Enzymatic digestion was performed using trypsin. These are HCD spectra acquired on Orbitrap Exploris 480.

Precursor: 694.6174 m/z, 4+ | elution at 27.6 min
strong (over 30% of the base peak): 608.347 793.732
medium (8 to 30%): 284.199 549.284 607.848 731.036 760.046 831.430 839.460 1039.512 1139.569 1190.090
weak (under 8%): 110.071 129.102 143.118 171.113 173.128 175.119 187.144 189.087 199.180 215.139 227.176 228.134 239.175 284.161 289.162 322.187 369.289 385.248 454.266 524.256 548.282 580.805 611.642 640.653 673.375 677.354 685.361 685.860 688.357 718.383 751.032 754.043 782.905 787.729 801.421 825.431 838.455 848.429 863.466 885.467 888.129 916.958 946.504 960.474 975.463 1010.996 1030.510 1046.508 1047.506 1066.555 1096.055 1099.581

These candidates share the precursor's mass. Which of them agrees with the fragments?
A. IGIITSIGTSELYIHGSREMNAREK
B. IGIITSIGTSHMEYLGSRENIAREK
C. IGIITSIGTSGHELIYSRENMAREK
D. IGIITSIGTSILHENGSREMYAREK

The answer is B, IGIITSIGTSHMEYLGSRENIAREK.

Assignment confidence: very high
Assigned peaks: 718.383: y12^2+ | 782.905: y13^2+ | 848.429: y14^2+ | 916.958: y15^2+ | 611.642: y15^3+ | 960.474: y16^2+ | 640.653: y16^3+ | 1010.996: y17^2+ | 1039.512: y18^2+ | 1096.055: y19^2+ | 731.036: y19^3+ | 1139.569: y20^2+ | 760.046: y20^3+ | 1190.090: y21^2+ | 793.732: y21^3+ | 831.430: y22^3+ | 888.129: y24^3+ | 171.113: b2 | 284.199: b3 | 129.102: y1-H2O | 1030.510: y18-H2O^2+ | 143.118: a2 | 187.144: internal-IT-CO | 189.087: internal-TS | 199.180: internal-II-CO | 215.139: internal-IT | 227.176: internal-II | 228.134: internal-NI | 385.248: internal-GIIT | 110.071: H immonium